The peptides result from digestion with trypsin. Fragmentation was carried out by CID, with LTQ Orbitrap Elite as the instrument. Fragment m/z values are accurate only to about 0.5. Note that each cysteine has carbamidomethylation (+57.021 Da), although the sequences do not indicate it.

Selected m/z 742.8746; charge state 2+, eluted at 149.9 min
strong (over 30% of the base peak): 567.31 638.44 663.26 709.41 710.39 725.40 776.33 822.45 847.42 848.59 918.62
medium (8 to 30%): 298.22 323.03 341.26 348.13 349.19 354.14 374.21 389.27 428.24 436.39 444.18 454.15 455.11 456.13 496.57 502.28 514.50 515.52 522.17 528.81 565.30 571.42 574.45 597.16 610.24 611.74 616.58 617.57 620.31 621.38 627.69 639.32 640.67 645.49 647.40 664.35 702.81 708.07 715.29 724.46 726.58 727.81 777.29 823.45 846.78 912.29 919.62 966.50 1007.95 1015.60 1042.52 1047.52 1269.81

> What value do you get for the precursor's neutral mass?
The neutral mass is 1483.735 Da, from (m/z − 1.00728) × 2.

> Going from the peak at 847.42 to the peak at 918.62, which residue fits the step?
The gap is 71.20, which matches alanine (A), residue mass 71.04.

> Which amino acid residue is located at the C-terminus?
K (lysine).

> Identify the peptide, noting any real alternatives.
[Gln->pyro-Glu]-QDNLLAAIWQDSK
Probability correct: 99%

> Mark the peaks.
m/z 663.26: y5
m/z 822.45: b8
m/z 776.33: y6
m/z 567.31: b5
m/z 847.42: y7
m/z 918.62: y8
m/z 638.44: b6
m/z 709.41: b7
m/z 919.62: y8 iso1
m/z 349.19: y3
m/z 664.35: y5 iso1
m/z 823.45: b8 iso1
m/z 454.15: b4
m/z 620.31: b6-H2O
m/z 777.29: y6 iso1
m/z 639.32: b6 iso1
m/z 341.26: b3
m/z 323.03: b3-H2O